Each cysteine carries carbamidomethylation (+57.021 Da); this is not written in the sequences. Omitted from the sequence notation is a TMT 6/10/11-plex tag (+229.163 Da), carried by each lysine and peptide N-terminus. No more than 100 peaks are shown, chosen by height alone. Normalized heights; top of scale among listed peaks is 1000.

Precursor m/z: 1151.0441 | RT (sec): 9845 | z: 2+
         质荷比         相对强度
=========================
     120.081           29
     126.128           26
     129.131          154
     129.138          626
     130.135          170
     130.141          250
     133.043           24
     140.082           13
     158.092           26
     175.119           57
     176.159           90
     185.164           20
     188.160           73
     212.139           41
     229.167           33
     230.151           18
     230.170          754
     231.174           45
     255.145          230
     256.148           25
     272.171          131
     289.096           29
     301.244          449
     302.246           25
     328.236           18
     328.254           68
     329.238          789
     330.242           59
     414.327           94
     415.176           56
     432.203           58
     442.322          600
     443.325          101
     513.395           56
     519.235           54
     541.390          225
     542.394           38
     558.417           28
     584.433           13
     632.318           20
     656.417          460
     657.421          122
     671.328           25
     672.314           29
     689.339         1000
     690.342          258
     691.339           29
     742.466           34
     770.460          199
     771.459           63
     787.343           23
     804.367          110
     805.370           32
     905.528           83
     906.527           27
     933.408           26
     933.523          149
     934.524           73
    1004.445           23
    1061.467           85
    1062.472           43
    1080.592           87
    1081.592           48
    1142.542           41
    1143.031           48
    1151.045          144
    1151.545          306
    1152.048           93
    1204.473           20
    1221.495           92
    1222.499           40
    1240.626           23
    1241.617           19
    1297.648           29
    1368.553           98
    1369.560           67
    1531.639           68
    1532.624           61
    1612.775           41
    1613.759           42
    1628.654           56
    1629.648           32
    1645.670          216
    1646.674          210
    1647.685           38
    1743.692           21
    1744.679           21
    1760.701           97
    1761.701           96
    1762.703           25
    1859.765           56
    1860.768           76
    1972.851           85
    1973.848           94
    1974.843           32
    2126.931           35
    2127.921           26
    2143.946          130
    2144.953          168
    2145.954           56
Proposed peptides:
1. VLVDNYFCGAEDGLSCPR: 99%
Intensity explained: 89% | Bonds covered: 17 of 17 | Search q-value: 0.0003 | From protein: Mucin-5AC (MUC5AC, P98088) | Protein's organism: Homo sapiens | Order not fixed by the main ion series: none
Peak assignments: 175.12 [y1 +R], 272.17 [y2 +P], 432.20 [y3 +C], 519.24 [y4 +S], 632.32 [y5 +L], 689.34 [y6 +G], 804.37 [y7 +D], 933.41 [y8 +E], 1004.45 [y9 +A], 1061.47 [y10 +G], 1221.50 [y11 +C], 1531.64 [y13 +YF], 1645.67 [y14 +N], 1760.70 [y15 +D], 1859.77 [y16 +V], 1972.85 [y17 +L], 329.24 [b1 +V], 442.32 [b2 +L], 541.39 [b3 +V], 656.42 [b4 +D], 770.46 [b5 +N], 933.52 [b6 +Y], 1080.59 [b7 +F], 1240.63 [b8 +C], 1297.65 [b9 +G], 158.09 [y1-NH3], 255.15 [y2-NH3], 415.18 [y3-NH3], 671.33 [y6-H2O], 672.31 [y6-NH3], 787.34 [y7-NH3], 1204.47 [y11-NH3], 1628.65 [y14-NH3], 301.24 [a1], 414.33 [a2], 513.40 [a3], 742.47 [a5], 905.53 [a6], 1142.54 [p-NH3²⁺], 1151.05 [p²⁺], 289.10 [internal CGA], 120.08 [imm. F], 133.04 [imm. C(cam)], 230.17 [cleaved tag], 126.13 [reporter], 129.13 [reporter], 129.14 [reporter], 130.14 [reporter], 130.14 [reporter], 231.17 [cleaved tag 13C], 256.15 [y2-NH3 13C], 302.25 [a1 13C], 330.24 [b1 13C], 443.33 [b2 13C], 542.39 [b3 13C], 657.42 [b4 13C], 690.34 [y6 13C], 771.46 [b5 13C], 805.37 [y7 13C], 906.53 [a6 13C], 934.52 [b6 13C], 1062.47 [y10 13C], 1081.59 [b7 13C], 1151.55 [p²⁺ 13C], 1152.05 [p²⁺ 13C2], 1222.50 [y11 13C], 1629.65 [y14-NH3 13C], 1646.67 [y14 13C], 1647.69 [y14 13C2], 1761.70 [y15 13C], 1762.70 [y15 13C2], 1860.77 [y16 13C], 1973.85 [y17 13C], 1974.84 [y17 13C2]

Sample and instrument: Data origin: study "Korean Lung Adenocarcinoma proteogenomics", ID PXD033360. The biological material was derived from Homo sapiens. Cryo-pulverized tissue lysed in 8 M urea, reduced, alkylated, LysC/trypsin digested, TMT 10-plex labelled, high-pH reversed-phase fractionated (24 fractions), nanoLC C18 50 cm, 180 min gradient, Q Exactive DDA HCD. Sample conditions: material: lung tissue; clinical group: never-smoker lung adenocarcinoma without EGFR or ALK alteration; extract: tryptic peptides, high-pH reversed-phase fraction, global proteome; fraction: 18. Digestion: trypsin. Spectra were recorded on Q Exactive using HCD fragmentation.